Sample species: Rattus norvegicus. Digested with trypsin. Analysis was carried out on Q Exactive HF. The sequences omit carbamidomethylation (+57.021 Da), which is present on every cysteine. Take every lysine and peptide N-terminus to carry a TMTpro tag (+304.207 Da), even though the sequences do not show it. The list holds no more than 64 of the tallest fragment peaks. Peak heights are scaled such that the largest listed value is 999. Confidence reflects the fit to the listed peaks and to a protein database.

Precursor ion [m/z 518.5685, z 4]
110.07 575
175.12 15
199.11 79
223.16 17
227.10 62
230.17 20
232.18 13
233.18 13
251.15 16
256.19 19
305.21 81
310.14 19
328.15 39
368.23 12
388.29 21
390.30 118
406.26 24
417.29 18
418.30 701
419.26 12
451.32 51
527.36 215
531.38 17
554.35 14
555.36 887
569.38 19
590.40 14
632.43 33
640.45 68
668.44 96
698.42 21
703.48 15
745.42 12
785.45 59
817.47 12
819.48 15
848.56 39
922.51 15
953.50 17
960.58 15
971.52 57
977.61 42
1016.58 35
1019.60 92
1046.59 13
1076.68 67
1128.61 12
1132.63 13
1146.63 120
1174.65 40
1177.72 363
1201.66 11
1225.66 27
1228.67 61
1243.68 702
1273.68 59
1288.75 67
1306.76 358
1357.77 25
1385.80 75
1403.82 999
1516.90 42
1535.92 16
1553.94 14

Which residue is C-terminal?
Lysine (K)

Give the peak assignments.
451.32 (y1), 848.56 (y4), 977.61 (y5), 1076.68 (y6), 1177.72 (y7), 1306.76 (y8), 1403.82 (y9), 1516.90 (y10), 418.30 (b1), 555.36 (b2), 668.44 (b3), 590.40 (y2-NH3), 703.48 (y3-NH3), 960.58 (y5-NH3), 1288.75 (y8-H2O), 1385.80 (y9-H2O), 390.30 (a1), 527.36 (a2), 640.45 (a3), 199.11 (internal-PE-CO), 223.16 (internal-HL-CO), 227.10 (internal-PE), 251.15 (internal-HL), 310.14 (internal-PET-H2O), 328.15 (internal-PET), 110.07 (Imm-H), 305.21 (intact tag)

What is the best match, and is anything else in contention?
IHLPETVEQLRK
Probability: 99%
Probably co-isolated: ILTHSELAPLR (3+, m/z 518.65): 175.12 (y1), 531.38 (b2), 569.38 (y5), 632.43 (b3), 698.42 (y6), 785.45 (y7), 922.51 (y8)